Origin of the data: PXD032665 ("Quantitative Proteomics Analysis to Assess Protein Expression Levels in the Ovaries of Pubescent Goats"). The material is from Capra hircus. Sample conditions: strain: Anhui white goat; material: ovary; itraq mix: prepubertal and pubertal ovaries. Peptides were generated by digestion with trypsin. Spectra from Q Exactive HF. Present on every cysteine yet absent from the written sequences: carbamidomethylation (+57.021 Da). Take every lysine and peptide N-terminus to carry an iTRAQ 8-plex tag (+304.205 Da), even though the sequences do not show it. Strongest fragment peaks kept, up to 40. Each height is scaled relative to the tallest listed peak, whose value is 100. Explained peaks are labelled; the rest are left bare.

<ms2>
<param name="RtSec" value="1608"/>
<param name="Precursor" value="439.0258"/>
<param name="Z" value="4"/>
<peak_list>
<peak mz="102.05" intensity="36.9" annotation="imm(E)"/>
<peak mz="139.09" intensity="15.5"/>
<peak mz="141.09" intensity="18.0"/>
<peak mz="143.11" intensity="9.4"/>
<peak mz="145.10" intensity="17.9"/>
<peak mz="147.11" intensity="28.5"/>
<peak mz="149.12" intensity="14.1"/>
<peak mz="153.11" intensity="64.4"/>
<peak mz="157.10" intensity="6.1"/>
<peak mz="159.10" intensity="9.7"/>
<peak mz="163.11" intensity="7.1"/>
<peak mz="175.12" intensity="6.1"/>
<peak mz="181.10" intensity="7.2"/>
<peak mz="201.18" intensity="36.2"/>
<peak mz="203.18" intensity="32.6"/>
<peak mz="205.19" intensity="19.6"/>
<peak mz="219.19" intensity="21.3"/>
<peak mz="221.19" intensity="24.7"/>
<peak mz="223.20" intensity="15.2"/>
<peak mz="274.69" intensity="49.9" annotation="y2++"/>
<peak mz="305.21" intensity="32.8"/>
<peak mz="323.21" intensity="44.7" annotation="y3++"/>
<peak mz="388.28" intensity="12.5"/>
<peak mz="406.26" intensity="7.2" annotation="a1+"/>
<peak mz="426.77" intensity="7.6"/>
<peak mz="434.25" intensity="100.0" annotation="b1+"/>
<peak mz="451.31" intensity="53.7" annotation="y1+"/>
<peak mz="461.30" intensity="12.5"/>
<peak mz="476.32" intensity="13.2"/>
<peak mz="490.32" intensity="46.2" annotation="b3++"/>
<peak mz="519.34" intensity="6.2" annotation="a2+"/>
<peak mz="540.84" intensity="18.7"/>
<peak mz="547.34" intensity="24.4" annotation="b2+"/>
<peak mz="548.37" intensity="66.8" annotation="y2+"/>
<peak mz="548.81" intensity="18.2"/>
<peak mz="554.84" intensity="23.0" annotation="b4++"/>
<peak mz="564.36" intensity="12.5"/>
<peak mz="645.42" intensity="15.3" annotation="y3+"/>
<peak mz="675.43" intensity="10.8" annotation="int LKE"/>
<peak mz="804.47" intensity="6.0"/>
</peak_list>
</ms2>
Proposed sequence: ELKEPPK, probability 99%
PTMs: only the fixed ones
Chemical formula: C59[13C]21H137N18[15N]3O21
Theoretical neutral mass: 1752.0913 Da
Precursor error: -9.8 ppm
Explained intensity: 50%
Bond coverage: 6 of 6
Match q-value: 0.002
Order not shown by the fragments: none